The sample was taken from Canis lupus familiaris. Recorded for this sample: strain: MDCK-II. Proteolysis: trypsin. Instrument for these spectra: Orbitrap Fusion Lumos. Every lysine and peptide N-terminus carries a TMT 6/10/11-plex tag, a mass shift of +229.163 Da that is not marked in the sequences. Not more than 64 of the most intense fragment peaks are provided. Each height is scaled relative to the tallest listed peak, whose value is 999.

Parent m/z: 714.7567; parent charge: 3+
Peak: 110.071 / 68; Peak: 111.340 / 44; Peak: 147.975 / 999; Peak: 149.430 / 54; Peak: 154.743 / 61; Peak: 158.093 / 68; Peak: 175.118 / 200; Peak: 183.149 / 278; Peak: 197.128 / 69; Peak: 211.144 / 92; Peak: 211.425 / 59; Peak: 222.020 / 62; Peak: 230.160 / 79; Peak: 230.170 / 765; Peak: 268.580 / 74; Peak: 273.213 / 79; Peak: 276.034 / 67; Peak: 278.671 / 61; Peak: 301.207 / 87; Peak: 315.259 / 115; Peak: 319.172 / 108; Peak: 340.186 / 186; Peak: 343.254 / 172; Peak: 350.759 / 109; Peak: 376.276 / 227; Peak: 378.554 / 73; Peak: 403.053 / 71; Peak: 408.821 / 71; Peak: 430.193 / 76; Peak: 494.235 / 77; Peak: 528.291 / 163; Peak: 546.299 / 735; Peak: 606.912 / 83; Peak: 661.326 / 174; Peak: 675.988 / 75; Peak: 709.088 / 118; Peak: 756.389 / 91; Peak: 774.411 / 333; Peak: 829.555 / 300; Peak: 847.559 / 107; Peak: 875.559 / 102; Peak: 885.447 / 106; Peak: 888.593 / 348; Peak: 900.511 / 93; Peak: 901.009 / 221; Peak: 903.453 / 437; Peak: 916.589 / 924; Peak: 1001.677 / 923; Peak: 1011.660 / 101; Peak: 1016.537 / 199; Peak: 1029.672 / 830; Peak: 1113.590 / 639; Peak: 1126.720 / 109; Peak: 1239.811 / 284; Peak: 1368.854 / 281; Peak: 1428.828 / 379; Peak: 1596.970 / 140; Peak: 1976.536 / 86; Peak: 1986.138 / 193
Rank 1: IKESLPIEIDQVSGR (confidence 99%)
PTMs: only the fixed ones | Molecular formula: C89[13C]8H166N22[15N]2O29 | Calculated monoisotopic mass: 2141.2462 Da | Error: +1.0 ppm | Share of listed intensity explained: 72% | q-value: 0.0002 | Source protein: Oxidation resistance protein 1 (OXR1, A0A8C0PLU1) | Residues: 316-330 | Neutral mass: 2141.248 Da | Order not shown by the fragments: Q11-V12, S13-G14
Fragment annotation: y1 +R 175.118, y3 +SG 319.172, y5 +QV 546.299, y6 +D 661.326, y7 +I 774.411, y8 +E 903.453, y9 +I 1016.537, y10 +P 1113.590, y14^2 900.511, b1 +I 343.254, b2^2 +K 350.759, b3 +E 829.555, b4 +S 916.589, b5 +L 1029.672, b6 +P 1126.720, b7 +I 1239.811, b8 +E 1368.854, b10 +ID 1596.970, y1-17 158.093, y5-18 528.291, y8-18 885.447, b5-18 1011.660, a1 315.259, a4 888.593, a5 1001.677, p-17^3 709.088, int. LP-28 183.149, int. LP 211.144, int. PIE 340.186, int. DQVS 430.193, intact tag 230.170